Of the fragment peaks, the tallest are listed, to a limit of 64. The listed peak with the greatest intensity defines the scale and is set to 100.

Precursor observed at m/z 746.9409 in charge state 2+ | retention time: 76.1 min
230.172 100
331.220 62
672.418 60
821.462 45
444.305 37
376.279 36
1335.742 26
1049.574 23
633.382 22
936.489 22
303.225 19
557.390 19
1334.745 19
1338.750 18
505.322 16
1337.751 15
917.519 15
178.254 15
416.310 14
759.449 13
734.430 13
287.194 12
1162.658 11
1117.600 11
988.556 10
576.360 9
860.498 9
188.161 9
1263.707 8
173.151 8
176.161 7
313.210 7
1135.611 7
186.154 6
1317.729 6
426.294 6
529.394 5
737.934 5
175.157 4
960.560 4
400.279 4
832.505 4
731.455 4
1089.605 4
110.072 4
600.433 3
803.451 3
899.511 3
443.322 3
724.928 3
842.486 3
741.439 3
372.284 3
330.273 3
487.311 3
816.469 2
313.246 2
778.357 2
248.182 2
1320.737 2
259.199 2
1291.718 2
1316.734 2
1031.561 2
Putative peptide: (tmt)-TILDSTGAEK(tmt)
Certainty: confident
Formula: C59[13C]8H115N13[15N]2O22
Precursor error: +8.2 ppm
Cleavages seen: 9 of 9
Measured neutral mass: 1491.867 Da
Ions assigned:
| m/z | ion |
|---|---|
| 230.17 | whole tag |
| 303.23 | a1 |
| 331.22 | b1 |
| 376.28 | y1 |
| 416.31 | a2 |
| 426.29 | b2-18 |
| 444.31 | b2 |
| 487.31 | y2-18 |
| 505.32 | y2 |
| 529.39 | a3 |
| 557.39 | b3 |
| 576.36 | y3 |
| 633.38 | y4 |
| 672.42 | b4 |
| 731.46 | a5 |
| 734.43 | y5 |
| 737.93 | prec-18(2+) |
| 741.44 | b5-18 |
| 759.45 | b5 |
| 803.45 | y6-18 |
| 821.46 | y6 |
| 832.51 | a6 |
| 842.49 | b6-18 |
| 860.50 | b6 |
| 899.51 | b7-18 |
| 917.52 | b7 |
| 936.49 | y7 |
| 960.56 | a8 |
| 988.56 | b8 |
| 1031.56 | y8-18 |
| 1049.57 | y8 |
| 1089.61 | a9 |
| 1117.60 | b9 |
| 1162.66 | y9 |

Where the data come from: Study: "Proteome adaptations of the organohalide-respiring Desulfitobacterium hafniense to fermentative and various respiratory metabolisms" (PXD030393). The biological material was derived from Desulfitobacterium hafniense DCB-2. The sample: strain: DCB-2; material: cells; extract: OFF-Gel peptide fraction; fraction: 02. Protein cleavage by trypsin. Instrument: Orbitrap Fusion Lumos; fragmentation: HCD.